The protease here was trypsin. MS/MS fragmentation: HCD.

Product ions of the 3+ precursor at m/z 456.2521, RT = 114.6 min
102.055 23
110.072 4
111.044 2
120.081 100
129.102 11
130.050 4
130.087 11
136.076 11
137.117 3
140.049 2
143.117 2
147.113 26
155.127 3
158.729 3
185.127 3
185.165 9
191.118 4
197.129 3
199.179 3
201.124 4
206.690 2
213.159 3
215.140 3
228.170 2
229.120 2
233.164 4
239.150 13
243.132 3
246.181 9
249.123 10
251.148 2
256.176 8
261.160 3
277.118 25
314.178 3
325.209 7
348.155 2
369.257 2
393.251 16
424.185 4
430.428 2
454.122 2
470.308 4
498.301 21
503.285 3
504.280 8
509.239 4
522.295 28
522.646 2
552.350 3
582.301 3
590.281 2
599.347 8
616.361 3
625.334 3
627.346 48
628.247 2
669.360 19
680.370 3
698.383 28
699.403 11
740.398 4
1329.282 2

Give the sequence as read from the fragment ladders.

From precursor m/z 456.2521 and charge 3+, the neutral mass comes to 1365.734 Da.

From a start of water plus a proton (19.018), the y ions read from the C-terminal end:
y1 147.113: +128.095 = K
y2 246.181: +99.068 = V
y3 393.251: +147.070 = F
y4 522.295: +129.044 = E
y5 669.360: +147.065 = F
y6 740.398: +71.038 = A
What remains between the final y ion and the whole peptide (MH+)? 626.34 = an unassigned stretch

b ions in order from the N-terminus, measured from a proton (1.007):
b2 256.176: +255.169 = possibly R + V (order not shown)
b3 369.257: +113.081 = L/I
b4 498.301: +129.044 = E
b5 627.346: +129.045 = E
b6 698.383: +71.037 = A

So far the sequence reads {255.169}LEEAFEFVK, with masses in place of the unread parts. Leu and Ile weigh the same, so both are written L.

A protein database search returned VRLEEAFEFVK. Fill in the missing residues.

The gap of 255.169 is VR, calculated 255.170.
Its calculated mass is 1365.729 Da, and the precursor gives 1365.734.

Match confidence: very strong, 99%
What each peak is: 120.081 (b2-NH3++) | 627.346 (b5) | 522.295 (y4) | 698.383 (b6) | 147.113 (y1) | 277.118 (int. FE) | 102.055 (imm. E) | 498.301 (b4) | 669.360 (y5) | 393.251 (y3) | 239.150 (b2-NH3) | 130.087 (y1-NH3) | 129.102 (y1-H2O) | 249.123 (int. FE-CO) | 246.181 (y2) | 504.280 (y4-H2O) | 599.347 (a5) | 256.176 (b2) | 740.398 (y6) | 424.185 (int. FEF) | 470.308 (a4) | 243.132 (int. LE) | 215.140 (int. LE-CO) | 680.370 (b6-H2O) | 197.129 (y3++) | 625.334 (y10-H2O++) | 314.178 (b5++) | 369.257 (b3) | 348.155 (int. EAF) | 228.170 (y2-H2O)